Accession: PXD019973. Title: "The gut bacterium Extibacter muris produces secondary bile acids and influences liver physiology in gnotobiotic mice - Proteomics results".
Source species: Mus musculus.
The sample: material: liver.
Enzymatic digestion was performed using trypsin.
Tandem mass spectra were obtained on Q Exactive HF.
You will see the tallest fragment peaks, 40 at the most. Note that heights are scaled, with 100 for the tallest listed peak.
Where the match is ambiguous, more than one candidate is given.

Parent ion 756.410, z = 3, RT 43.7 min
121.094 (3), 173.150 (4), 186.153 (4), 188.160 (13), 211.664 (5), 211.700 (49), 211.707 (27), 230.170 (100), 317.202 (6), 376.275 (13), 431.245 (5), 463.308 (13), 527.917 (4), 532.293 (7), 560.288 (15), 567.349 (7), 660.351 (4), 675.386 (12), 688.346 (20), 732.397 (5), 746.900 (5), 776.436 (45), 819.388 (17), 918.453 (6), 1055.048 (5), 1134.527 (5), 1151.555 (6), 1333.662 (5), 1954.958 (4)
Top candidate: (+229.16)-SNEQMVSEK(+229.16)PSESK(+229.16) 99%
PTMs: a TMT 6/10/11-plex tag on the N-terminus, a TMT 6/10/11-plex tag on K9 and a TMT 6/10/11-plex tag on K14
Molecular formula: C87[13C]12H166N21[15N]3O33S
Cleavages seen: 10 of 13
From protein: Calpastatin (Cast, P51125)
Order not shown by the fragments: S7-E8, P10-E12
Peak annotations:
- cleaved tag, 230.170
- b(1)+, 317.202
- y(1)+, 376.275
- b(2)+, 431.245
- y(2)+, 463.308
- a(3)+, 532.293
- b(3)+, 560.288
- y(6)++, 567.349
- a(4)+, 660.351
- y(8)++, 675.386
- b(4)+, 688.346
- y(5)+, 776.436
- b(5)+, 819.388
- b(6)+, 918.453
- b(8)+, 1134.527